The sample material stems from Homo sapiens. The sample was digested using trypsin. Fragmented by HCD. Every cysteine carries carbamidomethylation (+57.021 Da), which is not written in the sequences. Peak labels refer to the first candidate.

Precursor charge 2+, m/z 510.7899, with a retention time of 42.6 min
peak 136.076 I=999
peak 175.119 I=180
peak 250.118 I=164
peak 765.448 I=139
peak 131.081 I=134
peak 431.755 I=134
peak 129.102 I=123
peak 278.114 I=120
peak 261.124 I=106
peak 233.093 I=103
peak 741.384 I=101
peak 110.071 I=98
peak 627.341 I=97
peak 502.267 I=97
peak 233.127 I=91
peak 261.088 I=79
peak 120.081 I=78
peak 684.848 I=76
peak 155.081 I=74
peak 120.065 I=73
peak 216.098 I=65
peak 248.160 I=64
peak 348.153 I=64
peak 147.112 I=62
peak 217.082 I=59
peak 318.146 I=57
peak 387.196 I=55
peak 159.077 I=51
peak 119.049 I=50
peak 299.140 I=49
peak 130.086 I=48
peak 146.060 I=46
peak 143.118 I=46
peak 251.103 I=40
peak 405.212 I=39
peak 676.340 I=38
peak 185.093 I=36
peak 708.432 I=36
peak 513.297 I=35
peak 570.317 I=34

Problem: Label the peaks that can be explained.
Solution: 147.112 y1 | 248.160 y2 | 708.432 y6 | 765.448 y7 | 431.755 y8^2+ | 159.077 b2 | 129.102 y1-H2O | 130.086 y1-NH3 | 131.081 a2 | 155.081 internal-PG | 318.146 internal-PGY | 405.212 internal-GYLA | 502.267 internal-PGYLA | 136.076 imm(Y)

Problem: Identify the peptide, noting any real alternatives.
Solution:
#1 SAPGYLAITK [0.99]

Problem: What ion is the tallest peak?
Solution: That peak, m/z 136.076, is imm(Y): the immonium ion of tyrosine.

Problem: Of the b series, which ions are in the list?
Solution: b2.

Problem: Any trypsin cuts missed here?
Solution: Count: 0.

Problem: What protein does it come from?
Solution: Carboxypeptidase E (CPE, P16870), residues 424 to 433.